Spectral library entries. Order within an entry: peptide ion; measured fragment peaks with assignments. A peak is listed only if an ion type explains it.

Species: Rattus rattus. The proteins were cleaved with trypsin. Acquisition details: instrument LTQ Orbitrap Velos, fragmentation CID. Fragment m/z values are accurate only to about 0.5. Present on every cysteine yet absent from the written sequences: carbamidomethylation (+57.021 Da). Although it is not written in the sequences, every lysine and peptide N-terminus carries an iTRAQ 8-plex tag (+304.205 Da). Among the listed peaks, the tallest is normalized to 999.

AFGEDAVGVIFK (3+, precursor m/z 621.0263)
356.2	77	y3++
376.4	52	b1
448.4	107	b6++
451.4	858	y1
452.4	107	y1 isotope
497.9	183	b7++
526.4	621	b8++
576.0	796	b9++
598.4	999	y2
599.4	94	y2 isotope
632.5	605	b10++
693.6	50	y3-H2O
706.1	156	b11++
711.6	686	y3
712.6	162	y3 isotope
810.6	47	y4
867.6	179	y5
868.6	46	y5 isotope
895.6	192	b6
994.6	157	b7
1051.6	740	b8
1052.6	254	b8 isotope
1150.6	336	b9
1151.6	118	b9 isotope
Confidence: 99%

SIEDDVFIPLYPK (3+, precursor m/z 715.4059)
356.3	40	y3++
451.4	155	y1
461.5	595	y5++
482.4	34	b6++
517.9	72	y6++
548.4	999	y2
549.4	189	y2 isotope
555.9	209	b7++
612.5	227	b8++
661.1	108	b9++
717.7	63	b10++
799.2	413	b11++
824.6	40	y4
864.5	34	b5
921.7	683	y5
922.6	278	y5 isotope
963.5	216	b6
964.5	87	b6 isotope
1110.6	336	b7
1111.6	157	b7 isotope
1223.6	593	b8
1224.6	376	b8 isotope
Confidence: 99%

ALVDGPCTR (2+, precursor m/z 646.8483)
376.3	207	b1
461.4	25	a2
489.4	110	b2
490.4	20	b2 isotope
533.3	53	y4
573.2	40	y5-NH3
588.4	85	b3
589.6	36	b3 isotope
590.3	999	y5
591.3	201	y5 isotope
703.5	525	b4
704.4	107	b4 isotope
705.3	87	y6
706.4	21	y6 isotope
760.5	35	b5
804.4	73	y7
805.4	28	y7 isotope
917.5	144	y8
918.5	49	y8 isotope
Confidence: 99%